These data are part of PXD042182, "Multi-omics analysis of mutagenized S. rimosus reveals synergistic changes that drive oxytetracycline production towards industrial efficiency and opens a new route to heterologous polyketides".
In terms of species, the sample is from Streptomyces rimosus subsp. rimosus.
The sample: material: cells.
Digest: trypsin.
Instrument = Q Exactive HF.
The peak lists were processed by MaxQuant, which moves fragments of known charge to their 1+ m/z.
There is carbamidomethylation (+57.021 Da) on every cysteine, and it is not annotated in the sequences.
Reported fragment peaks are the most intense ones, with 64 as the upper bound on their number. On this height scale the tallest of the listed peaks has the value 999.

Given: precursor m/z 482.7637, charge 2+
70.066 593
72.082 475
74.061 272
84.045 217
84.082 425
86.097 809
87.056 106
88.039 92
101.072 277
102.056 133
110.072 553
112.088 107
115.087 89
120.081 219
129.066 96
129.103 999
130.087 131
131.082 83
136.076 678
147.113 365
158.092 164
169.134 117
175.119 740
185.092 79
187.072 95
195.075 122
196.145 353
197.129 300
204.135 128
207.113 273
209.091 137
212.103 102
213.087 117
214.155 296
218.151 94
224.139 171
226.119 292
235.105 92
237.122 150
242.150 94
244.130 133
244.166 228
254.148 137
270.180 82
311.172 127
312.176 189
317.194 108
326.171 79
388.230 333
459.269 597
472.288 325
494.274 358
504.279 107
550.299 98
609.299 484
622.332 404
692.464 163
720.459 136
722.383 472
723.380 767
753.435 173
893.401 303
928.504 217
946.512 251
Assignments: 175.12 -> y1; 317.19 -> y3; 388.23 -> y4; 459.27 -> y5; 622.33 -> y6; 723.38 -> y7; 242.15 -> b2; 158.09 -> y1-NH3; 224.14 -> b2-H2O; 326.17 -> b3-NH3; 101.07 -> a1; 214.16 -> a2; 74.06 -> imm T; 84.05 -> imm Q-NH3; 86.10 -> imm L/I; 112.09 -> imm R-NH3; 136.08 -> imm Y
Shortlist:
1. QLTYAAAAR: 99%
Mods: none
Elemental formula: C42H69N13O13
Precursor error: -1.0 ppm
Explained intensity: 36%
Observed mass: 963.513 Da
Order not fixed by the main ion series: Q1-L2